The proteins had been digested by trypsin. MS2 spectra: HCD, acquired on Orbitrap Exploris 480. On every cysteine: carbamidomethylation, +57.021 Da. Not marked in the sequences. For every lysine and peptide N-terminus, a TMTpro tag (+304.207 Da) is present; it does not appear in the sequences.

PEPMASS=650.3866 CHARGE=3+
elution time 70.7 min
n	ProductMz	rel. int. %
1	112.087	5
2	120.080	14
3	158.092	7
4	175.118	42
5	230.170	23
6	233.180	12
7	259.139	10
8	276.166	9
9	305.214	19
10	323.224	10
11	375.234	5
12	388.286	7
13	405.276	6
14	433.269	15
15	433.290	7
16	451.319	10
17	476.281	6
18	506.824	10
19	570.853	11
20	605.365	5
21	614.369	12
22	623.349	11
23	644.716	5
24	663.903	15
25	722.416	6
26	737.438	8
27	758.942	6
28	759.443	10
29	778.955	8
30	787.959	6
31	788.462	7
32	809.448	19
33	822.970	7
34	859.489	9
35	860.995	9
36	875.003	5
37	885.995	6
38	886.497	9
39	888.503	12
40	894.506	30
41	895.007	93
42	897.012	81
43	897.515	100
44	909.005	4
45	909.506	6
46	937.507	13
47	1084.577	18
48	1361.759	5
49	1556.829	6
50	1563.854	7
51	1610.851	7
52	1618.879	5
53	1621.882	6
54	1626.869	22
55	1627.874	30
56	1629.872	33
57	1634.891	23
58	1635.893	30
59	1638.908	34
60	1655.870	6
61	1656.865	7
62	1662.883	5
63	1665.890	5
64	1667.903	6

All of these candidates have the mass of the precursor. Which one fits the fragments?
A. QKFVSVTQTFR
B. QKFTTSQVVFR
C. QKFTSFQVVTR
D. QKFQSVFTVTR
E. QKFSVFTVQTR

D fits best.

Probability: 99%
Fragment ions: 112.09 imm(R-NH3), 120.08 imm(F), 158.09 y1-NH3, 175.12 y1, 259.14 y2-NH3, 276.17 y2, 305.21 intact tag, 375.23 y3, 405.28 a1, 433.27 b1, 433.29 b2(2+), 476.28 y4, 506.82 b3(2+), 570.85 b4(2+), 605.37 b5-H2O(2+), 614.37 b5(2+), 623.35 y5, 663.90 b6(2+), 722.42 y6, 737.44 b7(2+), 758.94 y10(2+), 778.96 b8-H2O(2+), 787.96 b8(2+), 788.46 b8(2+) 13C, 809.45 y7, 937.51 y8, 1084.58 y9